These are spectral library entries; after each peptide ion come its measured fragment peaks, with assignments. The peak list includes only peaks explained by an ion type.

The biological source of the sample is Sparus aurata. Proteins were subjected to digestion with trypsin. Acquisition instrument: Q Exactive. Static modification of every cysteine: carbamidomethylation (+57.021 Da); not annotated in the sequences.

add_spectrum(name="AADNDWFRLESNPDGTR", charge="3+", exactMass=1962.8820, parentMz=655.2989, peak_mz=[143.081, 159.091, 175.118, 273.136, 333.187, 545.266, 646.321, 739.359, 746.338, 796.874, 853.893, 911.406, 911.908, 946.926], I=[568, 284, 760, 259, 899, 590, 383, 646, 418, 330, 535, 815, 1000, 259], assignment=["b2", "imm. W", "y1", "y5²⁺", "y3", "y5", "y11²⁺", "y12²⁺", "y7", "y13²⁺", "y14²⁺", "y15²⁺", "y15²⁺ M+1", "y16²⁺"])
Assignment confidence: 0.99